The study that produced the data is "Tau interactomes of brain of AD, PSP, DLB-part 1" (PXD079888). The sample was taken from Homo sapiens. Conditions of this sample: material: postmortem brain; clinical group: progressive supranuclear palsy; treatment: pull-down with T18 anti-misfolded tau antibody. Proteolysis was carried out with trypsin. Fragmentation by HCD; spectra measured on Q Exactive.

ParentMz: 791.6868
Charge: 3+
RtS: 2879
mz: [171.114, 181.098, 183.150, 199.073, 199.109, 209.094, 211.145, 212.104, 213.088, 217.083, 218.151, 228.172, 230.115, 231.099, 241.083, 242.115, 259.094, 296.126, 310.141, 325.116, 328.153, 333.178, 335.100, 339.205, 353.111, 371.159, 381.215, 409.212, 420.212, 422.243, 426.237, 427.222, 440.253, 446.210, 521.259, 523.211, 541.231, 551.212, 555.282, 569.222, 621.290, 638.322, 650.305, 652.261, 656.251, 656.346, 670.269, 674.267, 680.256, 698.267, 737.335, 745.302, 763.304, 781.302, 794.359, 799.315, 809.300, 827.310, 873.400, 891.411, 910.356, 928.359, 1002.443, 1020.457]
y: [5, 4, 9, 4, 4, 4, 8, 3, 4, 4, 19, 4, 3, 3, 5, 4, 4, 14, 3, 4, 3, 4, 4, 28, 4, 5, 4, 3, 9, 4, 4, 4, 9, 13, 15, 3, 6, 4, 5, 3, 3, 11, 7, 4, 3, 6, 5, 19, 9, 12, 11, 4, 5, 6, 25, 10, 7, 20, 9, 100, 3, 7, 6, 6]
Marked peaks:
891.411  y9
339.205  PLQ internal
794.359  y8
218.151  y2
521.259  y5
296.126  b3-18
446.210  y9^2
737.335  y7
638.322  b6-18
183.150  PL-28 internal
873.400  y9-18
420.212  y4
440.253  PLQT internal
211.145  PL internal
650.305  y6
1002.443  y10-18
1020.457  y10
555.282  b5
241.083  EE-18 internal
371.159  EPGS internal
171.114  TP-28 internal
259.094  EE internal
333.178  y3
427.222  b4
213.088  TE-18 internal
217.083  b2
242.115  PGS internal
199.073  b2-18
199.109  TP internal
181.098  TP-18 internal
426.237  SPLQ internal
569.222  PTED(-h2o)GS internal
328.153  PTE internal
310.141  PTE-18 internal
409.212  b4-18
230.115  QT internal
212.104  QT-18 internal
231.099  TE internal
Match: ESPLQTPTED(-h2o)GSEEPGSETSDAK
Estimated probability: 35%
Other possibilities: ESPLQT(-h2o)PTEDGSEEPGSETSDAK (confidence 25%); ESPLQTPTEDGS(-h2o)EEPGSETSDAK (confidence 10%); ESPLQTPT(-h2o)EDGSEEPGSETSDAK (confidence 5%)
Same sequence; the site is what is uncertain.
Measured neutral mass: 2372.039 Da